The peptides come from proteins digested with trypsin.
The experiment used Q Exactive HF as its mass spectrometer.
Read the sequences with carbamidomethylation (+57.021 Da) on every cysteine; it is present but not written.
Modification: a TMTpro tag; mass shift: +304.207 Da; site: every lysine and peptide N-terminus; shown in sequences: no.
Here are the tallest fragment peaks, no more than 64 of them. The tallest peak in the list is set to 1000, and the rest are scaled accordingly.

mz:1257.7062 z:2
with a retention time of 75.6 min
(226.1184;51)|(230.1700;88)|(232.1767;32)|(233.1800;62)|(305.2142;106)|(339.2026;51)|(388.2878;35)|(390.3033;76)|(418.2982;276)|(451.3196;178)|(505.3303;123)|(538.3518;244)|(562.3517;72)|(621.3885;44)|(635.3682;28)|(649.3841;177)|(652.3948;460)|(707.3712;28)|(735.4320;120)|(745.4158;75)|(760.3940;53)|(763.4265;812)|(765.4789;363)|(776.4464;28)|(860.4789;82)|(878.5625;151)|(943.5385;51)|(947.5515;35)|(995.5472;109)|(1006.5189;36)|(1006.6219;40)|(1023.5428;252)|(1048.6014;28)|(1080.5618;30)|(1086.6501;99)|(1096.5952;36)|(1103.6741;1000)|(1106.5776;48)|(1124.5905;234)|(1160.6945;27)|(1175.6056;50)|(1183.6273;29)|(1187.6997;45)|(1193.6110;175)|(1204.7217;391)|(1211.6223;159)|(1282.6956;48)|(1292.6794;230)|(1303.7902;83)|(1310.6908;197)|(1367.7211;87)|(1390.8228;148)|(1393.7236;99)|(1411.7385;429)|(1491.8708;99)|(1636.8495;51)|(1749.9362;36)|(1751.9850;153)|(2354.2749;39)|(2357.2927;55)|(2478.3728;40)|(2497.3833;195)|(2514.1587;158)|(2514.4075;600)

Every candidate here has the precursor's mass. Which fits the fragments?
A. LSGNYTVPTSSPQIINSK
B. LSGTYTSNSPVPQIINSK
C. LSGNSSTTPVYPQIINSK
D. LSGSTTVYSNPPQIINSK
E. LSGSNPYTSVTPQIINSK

E
Matches among the b and y ions: 13 for A, 13 for B, 15 for C, 14 for D and 25 for E.

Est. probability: 99%
Explained peaks:
451.3196: y1
538.3518: y2
652.3948: y3
765.4789: y4
878.5625: y5
1006.6219: y6
1103.6741: y7
1204.7217: y8
1303.7902: y9
1390.8228: y10
1491.8708: y11
1751.9850: y13
418.2982: b1
505.3303: b2
562.3517: b3
649.3841: b4
763.4265: b5
860.4789: b6
1023.5428: b7
1124.5905: b8
1211.6223: b9
1310.6908: b10
1411.7385: b11
1636.8495: b13
1749.9362: b14
635.3682: y3-NH3
1086.6501: y7-NH3
1187.6997: y8-NH3
745.4158: b5-H2O
1006.5189: b7-NH3
1106.5776: b8-H2O
1193.6110: b9-H2O
1292.6794: b10-H2O
1393.7236: b11-H2O
390.3033: a1
621.3885: a4
735.4320: a5
995.5472: a7
1096.5952: a8
1183.6273: a9
1282.6956: a10
2514.4075: prec
226.1184: int PQ
339.2026: int PQI
305.2142: tag ion